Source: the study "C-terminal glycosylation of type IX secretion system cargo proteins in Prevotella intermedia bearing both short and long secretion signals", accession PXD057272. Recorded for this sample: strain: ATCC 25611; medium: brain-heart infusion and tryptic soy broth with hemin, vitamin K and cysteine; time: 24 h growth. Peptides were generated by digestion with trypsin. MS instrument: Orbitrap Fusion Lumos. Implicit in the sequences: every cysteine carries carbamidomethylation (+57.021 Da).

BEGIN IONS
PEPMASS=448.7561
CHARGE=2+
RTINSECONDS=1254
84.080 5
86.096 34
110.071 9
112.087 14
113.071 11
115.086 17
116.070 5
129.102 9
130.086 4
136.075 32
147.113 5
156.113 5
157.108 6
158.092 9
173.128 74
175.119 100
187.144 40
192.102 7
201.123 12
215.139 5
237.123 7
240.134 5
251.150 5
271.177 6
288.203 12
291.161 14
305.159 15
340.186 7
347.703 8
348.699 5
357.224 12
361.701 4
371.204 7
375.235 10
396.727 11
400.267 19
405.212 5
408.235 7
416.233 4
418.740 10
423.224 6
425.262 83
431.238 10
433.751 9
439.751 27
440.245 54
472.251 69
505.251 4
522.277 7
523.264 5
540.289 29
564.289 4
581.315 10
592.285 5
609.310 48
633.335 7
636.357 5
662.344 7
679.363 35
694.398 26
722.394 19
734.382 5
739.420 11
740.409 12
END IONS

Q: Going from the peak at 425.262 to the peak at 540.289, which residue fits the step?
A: The difference is 115.027, which corresponds to aspartate (D), residue mass 115.027.

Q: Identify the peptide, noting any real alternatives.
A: RSIDHIR - high, 99%

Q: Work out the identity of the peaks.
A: 86.096 immonium L/I, 110.071 immonium H, 112.087 immonium R-NH3, 157.108 y1-H2O, 158.092 y1-NH3, 173.128 int(SI-CO), 175.119 y1, 201.123 int(SI), 251.150 int(HI), 271.177 y2-NH3, 288.203 y2, 305.159 b5^2, 357.224 b3, 361.701 b6^2, 408.235 y3-NH3, 425.262 y3, 439.751 prec-H2O^2, 440.245 prec-NH3^2, 472.251 b4, 522.277 y4-H2O, 523.264 y4-NH3, 540.289 y4, 581.315 a5, 592.285 b5-NH3, 609.310 b5, 694.398 a6, 722.394 b6, 740.409 y6

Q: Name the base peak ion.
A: The annotation at m/z 175.119 is y1, which stands for the last residue (R), charge 1+.

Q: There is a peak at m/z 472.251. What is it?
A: The annotation at m/z 472.251 is b4, which stands for the first 4 residues (RSID), charge 1+.

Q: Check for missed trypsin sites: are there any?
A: Yes; the enzyme missed 1, after R1.

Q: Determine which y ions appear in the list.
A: y1, y2, y3, y4 and y6.